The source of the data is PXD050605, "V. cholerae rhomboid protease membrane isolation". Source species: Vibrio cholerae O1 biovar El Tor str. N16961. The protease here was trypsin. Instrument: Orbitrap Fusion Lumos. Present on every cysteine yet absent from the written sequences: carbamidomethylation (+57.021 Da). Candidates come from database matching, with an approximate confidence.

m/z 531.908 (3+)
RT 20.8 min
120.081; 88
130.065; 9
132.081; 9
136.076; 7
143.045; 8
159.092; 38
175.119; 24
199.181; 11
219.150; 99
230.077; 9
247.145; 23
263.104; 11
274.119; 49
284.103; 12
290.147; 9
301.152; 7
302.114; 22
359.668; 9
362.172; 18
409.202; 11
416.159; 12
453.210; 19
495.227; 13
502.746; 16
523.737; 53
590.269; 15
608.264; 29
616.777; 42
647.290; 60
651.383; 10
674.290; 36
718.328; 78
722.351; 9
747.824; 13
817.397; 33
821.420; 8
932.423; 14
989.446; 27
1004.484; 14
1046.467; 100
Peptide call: VFDWGGDVAGHYDR 99%
Modifications: none
Chemical formula: C72H96N20O22
Theoretical neutral mass: 1592.7008 Da
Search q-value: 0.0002
Protein match: Porin, putative (VC_0972, Q9KTD0)
Measured neutral mass: 1592.702 Da
Explained peaks:
120.081; 88 Imm-F
130.065; 9 none
132.081; 9 none
136.076; 7 Imm-Y
143.045; 8 none
159.092; 38 Imm-W
175.119; 24 y1
199.181; 11 none
219.150; 99 a2
230.077; 9 internal GGD
247.145; 23 b2
263.104; 11 internal FD
274.119; 49 internal DW-CO
284.103; 12 none
290.147; 9 y2
301.152; 7 none
302.114; 22 internal DW
359.668; 9 y6²⁺
362.172; 18 b3
409.202; 11 y7²⁺
416.159; 12 internal HYD
453.210; 19 y3
495.227; 13 y9²⁺
502.746; 16 none
523.737; 53 y10²⁺
590.269; 15 y4
608.264; 29 y11-NH3²⁺
616.777; 42 y11²⁺
647.290; 60 y5
651.383; 10 none
674.290; 36 y12²⁺
718.328; 78 y6
722.351; 9 none
747.824; 13 y13²⁺
817.397; 33 y7
821.420; 8 none
932.423; 14 y8
989.446; 27 y9
1004.484; 14 none
1046.467; 100 y10